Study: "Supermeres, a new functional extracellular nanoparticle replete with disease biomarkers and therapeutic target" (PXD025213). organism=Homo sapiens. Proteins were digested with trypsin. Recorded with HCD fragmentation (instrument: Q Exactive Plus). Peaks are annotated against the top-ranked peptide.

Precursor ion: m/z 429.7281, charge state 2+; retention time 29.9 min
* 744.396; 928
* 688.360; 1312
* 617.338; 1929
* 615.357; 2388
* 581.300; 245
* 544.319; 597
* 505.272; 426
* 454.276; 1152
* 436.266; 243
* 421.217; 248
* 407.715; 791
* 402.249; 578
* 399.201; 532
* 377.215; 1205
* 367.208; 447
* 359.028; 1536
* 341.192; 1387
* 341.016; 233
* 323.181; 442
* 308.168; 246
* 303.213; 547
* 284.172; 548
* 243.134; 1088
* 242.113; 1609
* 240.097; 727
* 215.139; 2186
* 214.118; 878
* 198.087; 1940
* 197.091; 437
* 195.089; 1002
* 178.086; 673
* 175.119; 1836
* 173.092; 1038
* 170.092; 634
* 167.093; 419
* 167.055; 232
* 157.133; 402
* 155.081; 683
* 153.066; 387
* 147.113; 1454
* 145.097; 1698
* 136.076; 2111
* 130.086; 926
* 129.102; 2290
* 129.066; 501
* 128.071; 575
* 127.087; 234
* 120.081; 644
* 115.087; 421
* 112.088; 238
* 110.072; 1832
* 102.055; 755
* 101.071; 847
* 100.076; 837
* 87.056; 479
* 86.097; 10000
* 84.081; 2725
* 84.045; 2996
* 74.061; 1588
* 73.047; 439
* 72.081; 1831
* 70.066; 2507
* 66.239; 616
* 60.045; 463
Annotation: 147.113 y1, 284.172 y2, 341.192 y3, 454.276 y4, 617.338 y5, 128.071 b1, 242.113 b2, 129.102 y1-H2O, 130.086 y1-NH3, 323.181 y3-H2O, 436.266 y4-H2O, 100.076 a1, 214.118 a2, 421.217 parent-NH3++, 74.061 immonium T, 84.081 immonium K-NH3, 86.097 immonium L/I, 87.056 immonium N, 110.072 immonium H, 136.076 immonium Y
Candidates, best first:
  (+26)-TNYIGHK: favoured